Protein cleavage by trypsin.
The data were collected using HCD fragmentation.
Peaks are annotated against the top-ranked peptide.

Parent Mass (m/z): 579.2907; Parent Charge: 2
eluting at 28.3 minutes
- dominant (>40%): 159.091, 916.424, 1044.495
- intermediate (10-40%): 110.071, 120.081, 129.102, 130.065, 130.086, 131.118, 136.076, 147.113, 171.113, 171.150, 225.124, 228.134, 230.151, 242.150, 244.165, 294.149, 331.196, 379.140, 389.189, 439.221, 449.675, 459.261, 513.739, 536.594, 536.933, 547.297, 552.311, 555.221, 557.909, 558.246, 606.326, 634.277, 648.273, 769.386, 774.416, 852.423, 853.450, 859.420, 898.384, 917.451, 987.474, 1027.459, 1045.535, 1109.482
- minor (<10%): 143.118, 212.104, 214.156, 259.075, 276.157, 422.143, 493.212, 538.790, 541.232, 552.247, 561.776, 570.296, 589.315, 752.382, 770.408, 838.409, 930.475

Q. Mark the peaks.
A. 147.113 = y1 +K, 244.165 = y2 +P, 331.196 = y3 +S, 459.261 = y4 +Q, 606.326 = y5 +F, 769.386 = y6 +Y, 916.424 = y7 +M[+15.9949], 1044.495 = y8 +Q, 242.150 = b2 +LQ, 389.189 = b3 +M[+15.9949], 552.247 = b4 +Y, 129.102 = y1-18, 130.086 = y1-17, 852.423 = y7-64, 1027.459 = y8-17, 513.739 = y8-18^2, 225.124 = b2-17, 214.156 = a2, 120.081 = imm(F), 136.076 = imm(Y)

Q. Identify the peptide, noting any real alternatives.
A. LQM[+15.9949]YFQSPK, probability 90%

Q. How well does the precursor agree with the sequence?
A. From the calculated m/z, 579.2866, an error of +7.0 ppm follows.

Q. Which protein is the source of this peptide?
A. Protein mono-ADP-ribosyltransferase PARP14 (PARP14, Q460N5), residues 27 to 35.

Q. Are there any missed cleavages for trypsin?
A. No missed sites.